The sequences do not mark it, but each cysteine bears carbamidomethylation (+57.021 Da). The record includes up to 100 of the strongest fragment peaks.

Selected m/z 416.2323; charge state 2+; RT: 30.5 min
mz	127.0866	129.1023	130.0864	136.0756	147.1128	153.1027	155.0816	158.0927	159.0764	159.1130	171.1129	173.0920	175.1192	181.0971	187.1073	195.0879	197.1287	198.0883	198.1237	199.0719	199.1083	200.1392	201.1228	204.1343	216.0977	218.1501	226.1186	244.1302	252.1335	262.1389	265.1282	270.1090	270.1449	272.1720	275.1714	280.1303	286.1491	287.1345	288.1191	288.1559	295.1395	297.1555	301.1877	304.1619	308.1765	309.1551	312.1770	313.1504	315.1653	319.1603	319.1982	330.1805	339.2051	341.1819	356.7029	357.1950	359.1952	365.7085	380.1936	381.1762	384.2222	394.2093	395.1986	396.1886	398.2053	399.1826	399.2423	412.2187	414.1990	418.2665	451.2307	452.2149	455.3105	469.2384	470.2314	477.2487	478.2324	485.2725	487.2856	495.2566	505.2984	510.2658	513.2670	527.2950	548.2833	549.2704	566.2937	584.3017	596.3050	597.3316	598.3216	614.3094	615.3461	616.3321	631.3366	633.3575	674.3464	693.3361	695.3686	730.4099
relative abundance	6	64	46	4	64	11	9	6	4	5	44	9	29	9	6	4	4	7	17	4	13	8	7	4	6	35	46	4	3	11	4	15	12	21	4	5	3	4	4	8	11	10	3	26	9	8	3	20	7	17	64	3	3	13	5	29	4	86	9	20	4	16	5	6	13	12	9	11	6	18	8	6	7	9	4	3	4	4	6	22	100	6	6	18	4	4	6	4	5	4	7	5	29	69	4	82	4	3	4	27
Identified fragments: y5 at 505.2984, y7++ at 365.7085, y6 at 633.3575, y6-NH3 at 616.3321, y3 at 319.1982, y1 at 147.1128, y1-H2O at 129.1023, int. PQ at 226.1186, y1-NH3 at 130.0864, a2 at 171.1129, y2 at 218.1501, y6-H2O at 615.3461, y7-NH3++ at 357.1950, y7 at 730.4099, b5-H2O at 495.2566, int. PQS at 313.1504, y4 at 418.2665, int. PQ-CO at 198.1237, b2 at 199.1083, int. SVT-H2O at 270.1449, int. PQSV at 412.2187, int. PQS-H2O at 295.1395, int. QSV-H2O at 297.1555, y6-H2O++ at 308.1765, int. TA at 173.0920, b2-H2O at 181.0971, int. TA-H2O at 155.0816, y2-H2O at 200.1392, b3-H2O at 309.1551, int. SVT at 288.1559, int. QS-H2O at 198.0883, y2-NH3 at 201.1228, int. QSV at 315.1653, int. SV at 187.1073, int. QS at 216.0977, b4-H2O at 396.1886, y5-H2O at 487.2856, b4 at 414.1990, b5 at 513.2670, y7-H2O++ at 356.7029, b6 at 614.3094, b6-H2O at 596.3050, int. SV-CO at 159.1130, int. PQSVTA at 584.3017, a5 at 485.2725, int. SVTA at 359.1952, y3-H2O at 301.1877
Putative peptide: TPQSVTAK
Match confidence: 99%
Other possibilities: none
Molecular formula: C35H62N10O13; Calculated mass: 830.4498 Da; Backbone bonds with an ion: 7 of 7; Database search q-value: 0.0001; Protein match: Protein LYRIC (MTDH, Q86UE4); Species: Homo sapiens; Precursor neutral mass: 830.450 Da

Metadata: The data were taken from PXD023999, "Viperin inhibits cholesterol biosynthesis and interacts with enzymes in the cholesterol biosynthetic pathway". The sample material stems from Homo sapiens. Experimental condition: strain: HEK293T; material: cells; genotype: 3x-FLAG-viperin overexpression; treatment: anti-FLAG pull-down; extract: anti-FLAG immunoprecipitation. Digestion was done with trypsin. Instrument used: Orbitrap Fusion. Fragmentation used: HCD.